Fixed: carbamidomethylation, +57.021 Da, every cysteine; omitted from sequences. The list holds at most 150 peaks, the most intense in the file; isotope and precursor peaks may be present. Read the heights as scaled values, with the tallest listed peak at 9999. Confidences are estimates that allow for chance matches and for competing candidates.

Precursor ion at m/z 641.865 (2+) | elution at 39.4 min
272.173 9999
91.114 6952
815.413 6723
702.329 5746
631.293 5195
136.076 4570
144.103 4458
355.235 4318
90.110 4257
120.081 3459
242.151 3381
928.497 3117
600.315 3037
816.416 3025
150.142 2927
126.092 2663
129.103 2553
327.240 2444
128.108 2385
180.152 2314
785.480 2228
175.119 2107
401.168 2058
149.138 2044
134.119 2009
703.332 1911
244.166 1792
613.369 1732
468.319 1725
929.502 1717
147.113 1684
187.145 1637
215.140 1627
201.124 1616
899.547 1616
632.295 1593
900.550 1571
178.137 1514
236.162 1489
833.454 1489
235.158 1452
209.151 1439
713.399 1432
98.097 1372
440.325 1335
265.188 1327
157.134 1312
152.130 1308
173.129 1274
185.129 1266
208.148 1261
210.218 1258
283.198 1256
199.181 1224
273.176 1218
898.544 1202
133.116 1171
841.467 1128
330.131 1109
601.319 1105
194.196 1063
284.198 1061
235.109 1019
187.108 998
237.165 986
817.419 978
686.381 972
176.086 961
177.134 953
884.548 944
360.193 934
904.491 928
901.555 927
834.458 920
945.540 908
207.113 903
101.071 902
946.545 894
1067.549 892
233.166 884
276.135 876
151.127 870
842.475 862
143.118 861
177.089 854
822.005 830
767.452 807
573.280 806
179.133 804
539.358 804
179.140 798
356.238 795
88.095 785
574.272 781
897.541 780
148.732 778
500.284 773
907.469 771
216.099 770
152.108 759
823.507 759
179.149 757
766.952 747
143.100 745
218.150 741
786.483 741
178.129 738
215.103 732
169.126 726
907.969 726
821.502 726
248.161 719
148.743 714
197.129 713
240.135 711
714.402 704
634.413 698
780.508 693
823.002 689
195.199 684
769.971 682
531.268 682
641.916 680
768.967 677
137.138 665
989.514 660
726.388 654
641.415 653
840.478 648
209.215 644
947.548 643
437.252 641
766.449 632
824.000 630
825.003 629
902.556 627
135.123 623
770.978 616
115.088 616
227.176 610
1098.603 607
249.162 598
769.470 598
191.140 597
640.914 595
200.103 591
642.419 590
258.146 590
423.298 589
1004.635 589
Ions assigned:
- 157.134: a2
- 175.119: y1
- 185.129: b2
- 242.151: b3
- 284.198: int(LGL)
- 327.240: a4
- 355.235: b4
- 356.238: b4 M+1
- 440.325: a5
- 468.319: b5
- 574.272: y5
- 631.293: y6
- 632.295: y6 M+1
- 702.329: y7
- 703.332: y7 M+1
- 815.413: y8
- 816.416: y8 M+1
- 817.419: y8 M+2
- 928.497: y9
- 929.502: y9 M+1
- 1098.603: y11
Sequence: ALGLILAGGNNNR [strong, 90%] / AIGIILAGGNNNR [very weak, 10%]
PTMs: none | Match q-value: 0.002 | Precursor neutral mass: 1281.715 Da

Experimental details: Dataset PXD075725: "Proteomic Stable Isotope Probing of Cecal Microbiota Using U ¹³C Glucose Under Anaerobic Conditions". Recorded for this sample: organism: mouse cecal microbiota; treatment: 100% U-13C glucose labelling; medium: deoxygenated M9 medium with 0.3 g/L sodium thioglycolate; setting: anaerobic incubation. Proteins were cut into peptides with trypsin. Acquisition: HCD on Orbitrap Fusion Lumos.